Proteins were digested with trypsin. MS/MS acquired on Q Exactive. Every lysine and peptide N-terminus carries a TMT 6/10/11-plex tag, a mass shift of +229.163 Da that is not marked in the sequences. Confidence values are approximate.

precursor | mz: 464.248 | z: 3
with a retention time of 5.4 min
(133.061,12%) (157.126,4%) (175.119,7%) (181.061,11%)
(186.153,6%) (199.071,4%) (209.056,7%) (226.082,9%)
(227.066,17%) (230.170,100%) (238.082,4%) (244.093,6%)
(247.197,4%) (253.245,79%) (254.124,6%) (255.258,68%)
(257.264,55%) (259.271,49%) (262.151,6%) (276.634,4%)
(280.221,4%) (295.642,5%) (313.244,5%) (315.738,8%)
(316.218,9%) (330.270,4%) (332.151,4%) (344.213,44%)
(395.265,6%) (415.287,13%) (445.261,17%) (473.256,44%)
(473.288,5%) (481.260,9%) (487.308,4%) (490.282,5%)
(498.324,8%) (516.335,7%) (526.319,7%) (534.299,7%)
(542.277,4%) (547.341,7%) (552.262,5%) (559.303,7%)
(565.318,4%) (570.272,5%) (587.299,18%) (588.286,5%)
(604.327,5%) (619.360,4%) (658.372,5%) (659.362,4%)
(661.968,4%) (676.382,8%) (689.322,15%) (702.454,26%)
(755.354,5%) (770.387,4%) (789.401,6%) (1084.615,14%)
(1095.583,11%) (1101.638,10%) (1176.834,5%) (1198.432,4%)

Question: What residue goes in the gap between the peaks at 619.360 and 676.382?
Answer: They sit 57.022 apart, and that matches glycine (G) (residue mass 57.021).

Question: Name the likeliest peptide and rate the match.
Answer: NENQGKEN
Estimated probability: 99%

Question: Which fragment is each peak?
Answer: 230.170 (whole tag), 473.256 (b2), 344.213 (b1), 587.299 (b3), 445.261 (a2), 133.061 (y1), 316.218 (a1), 676.382 (y4), 559.303 (a3), 244.093 (y2-H2O), 755.354 (b5-NH3), 570.272 (b3-NH3), 658.372 (y4-H2O), 659.362 (y4-NH3), 565.318 (b6 2+), 619.360 (y3)

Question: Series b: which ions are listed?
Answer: b1, b2, b3 and b6.